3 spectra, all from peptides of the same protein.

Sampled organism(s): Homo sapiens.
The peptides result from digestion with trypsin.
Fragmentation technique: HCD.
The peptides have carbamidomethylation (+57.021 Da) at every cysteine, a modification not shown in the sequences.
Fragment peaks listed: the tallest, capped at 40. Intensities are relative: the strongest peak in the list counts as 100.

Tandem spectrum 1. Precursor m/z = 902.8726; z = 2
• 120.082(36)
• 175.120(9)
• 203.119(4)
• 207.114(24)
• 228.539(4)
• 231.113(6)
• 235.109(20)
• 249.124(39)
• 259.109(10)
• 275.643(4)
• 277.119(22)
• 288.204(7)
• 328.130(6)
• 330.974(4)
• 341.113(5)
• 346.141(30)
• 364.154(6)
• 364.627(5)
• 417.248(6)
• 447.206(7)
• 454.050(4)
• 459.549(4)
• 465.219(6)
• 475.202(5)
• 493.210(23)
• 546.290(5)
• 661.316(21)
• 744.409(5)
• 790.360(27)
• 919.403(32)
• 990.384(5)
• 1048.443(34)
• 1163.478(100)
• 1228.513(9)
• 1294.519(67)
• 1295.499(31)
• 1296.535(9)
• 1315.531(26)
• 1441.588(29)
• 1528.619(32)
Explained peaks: 175.120 (y_1) | 288.204 (y_2) | 417.248 (y_3) | 661.316 (y_5) | 790.360 (y_6) | 919.403 (y_7) | 1048.443 (y_8) | 1163.478 (y_9) | 1294.519 (y_10) | 1441.588 (y_11) | 1528.619 (y_12) | 277.119 (b_2) | 364.154 (b_3) | 259.109 (b_2-H2O) | 346.141 (b_3-H2O) | 493.210 (b_4-H2O) | 249.124 (a_2) | 207.114 (internal-FS-CO) | 235.109 (internal-FS) | 120.082 (imm. F)
Sequence: EFSFMDEEEEDEIR [firm]

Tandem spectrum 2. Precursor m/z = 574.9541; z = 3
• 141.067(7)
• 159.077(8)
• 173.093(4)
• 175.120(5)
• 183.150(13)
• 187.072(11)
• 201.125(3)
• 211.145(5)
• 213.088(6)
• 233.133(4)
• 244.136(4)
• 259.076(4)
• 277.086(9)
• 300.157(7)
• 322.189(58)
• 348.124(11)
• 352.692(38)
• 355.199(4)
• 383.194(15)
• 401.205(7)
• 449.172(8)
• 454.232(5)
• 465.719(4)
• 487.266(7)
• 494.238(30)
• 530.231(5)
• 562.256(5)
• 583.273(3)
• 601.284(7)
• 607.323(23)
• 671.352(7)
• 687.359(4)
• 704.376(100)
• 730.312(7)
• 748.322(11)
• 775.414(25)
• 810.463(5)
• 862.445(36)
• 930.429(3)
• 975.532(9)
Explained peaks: 175.120 (y_1) | 322.189 (y_2) | 494.238 (y_4) | 607.323 (y_5) | 704.376 (y_6) | 352.692 (y_6^2) | 775.414 (y_7) | 862.445 (y_8) | 975.532 (y_9) | 187.072 (b_2) | 300.157 (b_3) | 401.205 (b_4) | 601.284 (b_6) | 748.322 (b_7) | 383.194 (b_4-H2O) | 454.232 (b_5-H2O) | 583.273 (b_6-H2O) | 730.312 (b_7-H2O) | 930.429 (b_9-H2O) | 159.077 (a_2) | 173.093 (internal-TA) | 183.150 (internal-PL-CO) | 201.125 (internal-IS) | 211.145 (internal-PL) | 259.076 (internal-EM(ox)-H2O) | 277.086 (internal-EM(ox)) | 348.124 (internal-AEM(ox)) | 449.172 (internal-TAEM(ox))
Sequence: ADLTAEM(ox)ISAPLGDFR [firm]

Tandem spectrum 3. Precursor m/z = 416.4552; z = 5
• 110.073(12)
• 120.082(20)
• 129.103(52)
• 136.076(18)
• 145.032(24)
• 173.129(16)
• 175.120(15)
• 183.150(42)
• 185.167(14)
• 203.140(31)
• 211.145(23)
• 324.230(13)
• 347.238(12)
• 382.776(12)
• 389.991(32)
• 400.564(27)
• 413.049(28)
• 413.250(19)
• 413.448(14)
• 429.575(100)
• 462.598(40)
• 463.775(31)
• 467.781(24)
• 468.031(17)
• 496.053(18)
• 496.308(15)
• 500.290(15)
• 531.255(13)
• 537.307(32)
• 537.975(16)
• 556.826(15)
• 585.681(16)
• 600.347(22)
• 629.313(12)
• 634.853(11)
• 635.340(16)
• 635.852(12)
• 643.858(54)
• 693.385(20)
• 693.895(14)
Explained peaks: 175.120 (y_1) | 463.775 (y_7^2) | 556.826 (y_9^2) | 600.347 (y_10^2) | 400.564 (y_10^3) | 643.858 (y_11^2) | 429.575 (y_11^3) | 462.598 (y_12^3) | 500.290 (y_13^3) | 585.681 (y_15^3) | 211.145 (b_2) | 324.230 (b_3) | 347.238 (b_6^2) | 634.853 (y_11-H2O^2) | 635.340 (y_11-NH3^2) | 183.150 (a_2) | 413.049 (p-NH3^5) | 110.073 (imm. H) | 413.250 (p-NH3^5 iso1) | 413.448 (p-NH3^5 iso2)
Sequence: PILKQLVSSSVHSKRRSR [firm]

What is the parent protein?
Cdc42 effector protein 4 (CDC42EP4, Q9H3Q1).

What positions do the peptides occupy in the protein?
PILKQLVSSSVHSKRRSR (2-19), ADLTAEMISAPLGDFR (20-35), EFSFMDEEEEDEIR (342-355).

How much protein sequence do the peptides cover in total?
48 of 356 residues covered (13%).